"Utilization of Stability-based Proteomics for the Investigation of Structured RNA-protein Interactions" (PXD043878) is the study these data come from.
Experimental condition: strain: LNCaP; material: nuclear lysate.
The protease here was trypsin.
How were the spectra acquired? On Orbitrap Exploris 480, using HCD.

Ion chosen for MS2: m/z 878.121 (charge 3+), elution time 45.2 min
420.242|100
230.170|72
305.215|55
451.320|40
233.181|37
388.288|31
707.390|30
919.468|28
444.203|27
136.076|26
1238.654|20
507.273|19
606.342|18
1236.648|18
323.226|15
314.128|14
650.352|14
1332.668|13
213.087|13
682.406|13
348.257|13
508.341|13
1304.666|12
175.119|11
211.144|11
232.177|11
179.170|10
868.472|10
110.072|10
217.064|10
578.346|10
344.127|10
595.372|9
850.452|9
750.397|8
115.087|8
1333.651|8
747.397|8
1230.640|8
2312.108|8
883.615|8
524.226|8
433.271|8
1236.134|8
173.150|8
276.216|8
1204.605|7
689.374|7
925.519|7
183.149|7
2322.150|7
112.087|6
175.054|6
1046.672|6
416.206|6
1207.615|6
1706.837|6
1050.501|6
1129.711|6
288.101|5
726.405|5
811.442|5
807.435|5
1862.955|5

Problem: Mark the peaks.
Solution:
| m/z | ion |
|---|---|
| 451.320 | y1 |
| 883.615 | y2 |
| 726.405 | y6^2 |
| 420.242 | b1 |
| 507.273 | b2 |
| 606.342 | b3 |
| 707.390 | b4 |
| 919.468 | b6 |
| 1050.501 | b7 |
| 689.374 | b4-18 |
| 578.346 | a3 |
| 344.127 | internal PDM |
| 136.076 | immonium Y |
| 305.215 | tag ion |

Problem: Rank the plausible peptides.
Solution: [+304.2071]-N[+0.9840]SVTPDMMEEM[+15.9949]YK[+304.2071]K[+304.2071], 90%; [+304.2071]-N[+0.9840]SVTPDMM[+15.9949]EEMYK[+304.2071]K[+304.2071], 5%

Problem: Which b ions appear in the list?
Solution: b1, b2, b3, b4, b6 and b7.

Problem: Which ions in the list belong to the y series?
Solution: y1, y2 and y6.